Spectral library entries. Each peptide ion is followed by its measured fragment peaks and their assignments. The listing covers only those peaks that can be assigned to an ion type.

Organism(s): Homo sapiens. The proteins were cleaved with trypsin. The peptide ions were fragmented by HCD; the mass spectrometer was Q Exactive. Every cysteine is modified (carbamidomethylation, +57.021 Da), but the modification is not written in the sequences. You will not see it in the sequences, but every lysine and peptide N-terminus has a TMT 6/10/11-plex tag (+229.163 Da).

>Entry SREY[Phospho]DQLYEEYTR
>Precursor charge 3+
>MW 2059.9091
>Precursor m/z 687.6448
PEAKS
	101.071[63] imm Q
	112.087[40] imm R-NH3
	136.076[999] imm Y
	158.092[152] y1-NH3
	175.119[526] y1
	216.043[240] imm Y(ph)
	230.170[69] whole tag
	237.156[73] b2++
	259.092[42] EE internal
	259.140[170] y2-NH3
	265.119[77] YT internal
	276.167[54] y2
	293.112[69] YE internal
	301.676[58] b3++
	422.156[61] YEE internal
	423.192[46] b4++
	439.231[288] y3
	456.277[64] b2-NH3
	471.698[146] b5-H2O++
	480.705[881] b5++
	544.734[404] b6++
	550.263[65] y4-H2O
	568.271[257] y4
	585.319[177] b3-NH3
	601.275[399] b7++
	654.986[141] prec-H3PO4+++
	679.302[75] y5-H2O
	681.643[51] prec-H2O+++
	682.810[117] b8++
	697.315[305] y5
	747.326[157] b9++
	811.846[141] b10++
	860.378[555] y6
	943.373[69] b5-NH3
	973.458[234] y7
	1088.461[51] b6
	1101.512[227] y8
How sure: 99%